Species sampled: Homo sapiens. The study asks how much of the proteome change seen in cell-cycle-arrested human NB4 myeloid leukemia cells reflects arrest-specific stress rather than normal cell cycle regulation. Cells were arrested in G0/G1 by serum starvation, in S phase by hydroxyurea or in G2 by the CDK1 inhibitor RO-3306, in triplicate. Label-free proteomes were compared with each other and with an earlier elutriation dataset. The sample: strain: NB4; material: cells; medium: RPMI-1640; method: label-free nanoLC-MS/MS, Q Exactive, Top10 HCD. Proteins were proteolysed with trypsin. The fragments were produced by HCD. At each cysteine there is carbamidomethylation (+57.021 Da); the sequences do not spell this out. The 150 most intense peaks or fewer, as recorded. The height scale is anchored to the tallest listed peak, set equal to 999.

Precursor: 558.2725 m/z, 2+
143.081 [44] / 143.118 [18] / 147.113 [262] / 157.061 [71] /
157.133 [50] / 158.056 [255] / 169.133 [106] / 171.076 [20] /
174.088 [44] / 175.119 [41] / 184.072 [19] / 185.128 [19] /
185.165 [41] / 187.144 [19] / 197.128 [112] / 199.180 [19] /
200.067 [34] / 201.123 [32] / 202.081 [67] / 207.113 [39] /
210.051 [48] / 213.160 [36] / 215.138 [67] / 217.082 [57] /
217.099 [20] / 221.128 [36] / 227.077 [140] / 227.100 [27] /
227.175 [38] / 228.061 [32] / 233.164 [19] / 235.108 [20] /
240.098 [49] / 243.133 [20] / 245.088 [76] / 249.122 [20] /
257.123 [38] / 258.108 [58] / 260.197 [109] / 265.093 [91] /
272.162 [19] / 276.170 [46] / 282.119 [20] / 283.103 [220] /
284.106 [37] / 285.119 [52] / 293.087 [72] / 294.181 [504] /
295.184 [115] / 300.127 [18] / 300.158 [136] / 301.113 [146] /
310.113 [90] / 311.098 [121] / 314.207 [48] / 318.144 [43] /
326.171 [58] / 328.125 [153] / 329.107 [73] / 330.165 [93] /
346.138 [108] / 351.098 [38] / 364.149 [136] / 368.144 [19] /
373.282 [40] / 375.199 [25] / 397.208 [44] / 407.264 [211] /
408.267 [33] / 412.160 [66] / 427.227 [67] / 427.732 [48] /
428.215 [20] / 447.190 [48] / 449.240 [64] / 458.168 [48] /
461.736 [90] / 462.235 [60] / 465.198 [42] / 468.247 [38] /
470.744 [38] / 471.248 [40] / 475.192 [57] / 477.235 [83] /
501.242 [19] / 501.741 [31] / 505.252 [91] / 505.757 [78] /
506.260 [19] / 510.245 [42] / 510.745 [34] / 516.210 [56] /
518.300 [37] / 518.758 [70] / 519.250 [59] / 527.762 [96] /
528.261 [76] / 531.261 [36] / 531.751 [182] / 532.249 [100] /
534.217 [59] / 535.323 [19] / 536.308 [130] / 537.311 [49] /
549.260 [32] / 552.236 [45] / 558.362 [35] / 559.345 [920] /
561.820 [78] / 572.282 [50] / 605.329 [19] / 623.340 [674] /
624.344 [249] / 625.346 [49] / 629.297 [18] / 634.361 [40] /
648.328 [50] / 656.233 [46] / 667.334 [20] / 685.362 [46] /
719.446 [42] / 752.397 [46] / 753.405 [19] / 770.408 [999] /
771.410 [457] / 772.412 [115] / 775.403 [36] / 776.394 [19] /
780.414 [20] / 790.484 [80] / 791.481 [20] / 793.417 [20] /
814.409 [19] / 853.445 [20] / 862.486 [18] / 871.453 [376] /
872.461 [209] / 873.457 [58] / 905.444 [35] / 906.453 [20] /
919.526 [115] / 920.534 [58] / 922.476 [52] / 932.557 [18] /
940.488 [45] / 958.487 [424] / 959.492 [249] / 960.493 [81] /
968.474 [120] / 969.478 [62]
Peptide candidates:
1. [Carbamyl]-NSTFSEIFK (99%)
Modifications: carbamylation on the N-terminus
Error: +0.9 ppm
Explained intensity: 54%
Protein match: Transketolase (TKT, P29401)
Organism: Homo sapiens
Marked peaks:
y1	147.113
y2	294.181
y3	407.264
y4	536.308
y5	623.340
y6	770.408
y7	871.453
y8	958.487
b1	158.056
b2	245.088
b3	346.138
y2-H2O	276.170
y4-H2O	518.300
y5-H2O	605.329
y6-H2O	752.397
y7-H2O	853.445
y7-H2O++	427.227
y8-H2O++	470.744
b2-H2O	227.077
b2-NH3	228.061
b3-H2O	328.125
b3-NH3	329.107
b4-H2O	475.192
a3	318.144
int FS-CO	207.113
int EI-CO	215.138
int SE	217.082
int FS-H2O	217.099
int TF-CO	221.128
int FS	235.108
int EI	243.133
int TF	249.122
int SEI	330.165
int FSE	364.149
int TFSE	465.198
int FSEI	477.235
y2 iso1	295.184
y3 iso1	408.267
y7-H2O++ iso1	427.732
y8-H2O++ iso1	471.248
y4 iso1	537.311
y5 iso1	624.344
y5 iso2	625.346
y6-H2O iso1	753.405
y6 iso1	771.410
y6 iso2	772.412
y7 iso1	872.461
y7 iso2	873.457
y8 iso1	959.492
y8 iso2	960.493